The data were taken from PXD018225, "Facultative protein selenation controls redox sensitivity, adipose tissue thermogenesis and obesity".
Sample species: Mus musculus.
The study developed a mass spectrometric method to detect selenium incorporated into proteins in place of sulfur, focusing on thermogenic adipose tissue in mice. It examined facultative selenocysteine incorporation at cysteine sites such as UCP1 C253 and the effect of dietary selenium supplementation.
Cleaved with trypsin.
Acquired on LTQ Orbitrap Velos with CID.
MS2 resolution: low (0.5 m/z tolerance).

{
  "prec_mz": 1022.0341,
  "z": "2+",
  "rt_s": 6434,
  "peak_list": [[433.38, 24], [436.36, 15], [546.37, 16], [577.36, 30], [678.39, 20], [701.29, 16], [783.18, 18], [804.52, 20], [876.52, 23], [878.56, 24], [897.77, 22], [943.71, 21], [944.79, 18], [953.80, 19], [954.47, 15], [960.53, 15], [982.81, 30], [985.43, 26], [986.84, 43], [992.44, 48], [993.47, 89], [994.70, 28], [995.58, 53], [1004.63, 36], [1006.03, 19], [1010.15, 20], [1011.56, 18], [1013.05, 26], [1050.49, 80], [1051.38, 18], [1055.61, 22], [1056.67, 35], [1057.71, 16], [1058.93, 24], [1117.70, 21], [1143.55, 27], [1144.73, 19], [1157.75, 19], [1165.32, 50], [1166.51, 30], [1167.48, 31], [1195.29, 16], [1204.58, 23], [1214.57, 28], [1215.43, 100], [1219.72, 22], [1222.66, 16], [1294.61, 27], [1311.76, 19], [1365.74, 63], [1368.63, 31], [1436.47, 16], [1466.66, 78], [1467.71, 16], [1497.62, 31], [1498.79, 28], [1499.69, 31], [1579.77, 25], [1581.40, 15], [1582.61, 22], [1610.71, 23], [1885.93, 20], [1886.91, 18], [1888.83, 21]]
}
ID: [+229.1629]-SFLTAEDC[+125.0477]FELGK[+229.1629] (secure)
Mods: a TMT 6/10/11-plex tag on the N-terminus, N-ethylmaleimide on C8 and a TMT 6/10/11-plex tag on K13 | Elemental formula: C87[13C]8H145N17[15N]2O28S | Calculated mass: 2042.0436 Da | Share of listed intensity explained: 37% | Cleavages seen: 9 of 12 | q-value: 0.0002 | Neutral mass: 2042.054 Da
Interpreted peaks:
y2: 433.38
y3: 546.37
y6: 1050.49
y8: 1294.61
y9: 1365.74
y10: 1466.66
y11: 1579.77
b3: 577.36
b4: 678.39
b6: 878.56
b7: 993.47
b9: 1368.63
b10: 1497.62
b11: 1610.71
y5-H2O: 804.52
a2: 436.36
parent-H2O++: 1013.05
y6 isotope: 1051.38
y10 isotope: 1467.71
b10 isotope: 1498.79